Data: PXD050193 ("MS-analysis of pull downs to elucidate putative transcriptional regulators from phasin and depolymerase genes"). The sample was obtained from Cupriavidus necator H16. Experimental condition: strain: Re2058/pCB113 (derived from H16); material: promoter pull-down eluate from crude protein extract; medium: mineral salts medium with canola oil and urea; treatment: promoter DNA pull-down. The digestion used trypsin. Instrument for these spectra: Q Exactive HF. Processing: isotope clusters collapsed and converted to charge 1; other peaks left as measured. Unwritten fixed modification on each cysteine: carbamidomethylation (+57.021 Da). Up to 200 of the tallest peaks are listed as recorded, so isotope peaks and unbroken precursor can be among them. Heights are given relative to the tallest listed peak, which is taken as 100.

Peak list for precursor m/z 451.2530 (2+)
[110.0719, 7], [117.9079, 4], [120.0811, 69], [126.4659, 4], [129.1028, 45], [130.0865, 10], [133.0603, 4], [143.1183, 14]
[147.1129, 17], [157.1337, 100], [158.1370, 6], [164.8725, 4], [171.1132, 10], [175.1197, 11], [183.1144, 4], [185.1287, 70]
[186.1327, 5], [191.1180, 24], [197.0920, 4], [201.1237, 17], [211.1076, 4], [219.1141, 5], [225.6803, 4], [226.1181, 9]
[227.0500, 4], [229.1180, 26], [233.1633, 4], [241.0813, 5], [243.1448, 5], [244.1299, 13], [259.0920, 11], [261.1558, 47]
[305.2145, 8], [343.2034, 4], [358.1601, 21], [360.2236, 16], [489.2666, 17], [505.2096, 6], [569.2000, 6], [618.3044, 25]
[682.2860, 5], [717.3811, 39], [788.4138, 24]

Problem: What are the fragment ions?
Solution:
  157.1337 a2+
  185.1287 b2+
  261.1558 y2+
  129.1028 y1-H2O+
  717.3811 y6+
  229.1180 internal VE
  618.3044 y5+
  788.4138 y7+
  358.1601 internal VEE
  201.1237 internal VE-CO
  489.2666 y4+
  147.1129 y1+
  360.2236 y3+
  143.1183 internal AV-CO
  244.1299 y2-NH3+
  259.0920 internal EE
  130.0865 y1-NH3+
  171.1132 internal AV
  158.1370 a2+ isotope
  243.1448 y2-H2O+
  241.0813 internal EE-H2O
  186.1327 b2+ isotope
  211.1076 internal VE-H2O

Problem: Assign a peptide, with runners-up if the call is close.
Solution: LAVEEVNK - near certain, 99%

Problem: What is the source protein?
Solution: ABC-type transporter, periplasmic component: HAAT family (livK2, Q0K7B6), residues 75 to 82.

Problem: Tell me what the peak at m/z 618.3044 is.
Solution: The ion at m/z 618.3044 is y5+, corresponding to the last 5 residues (EEVNK), charge 1+.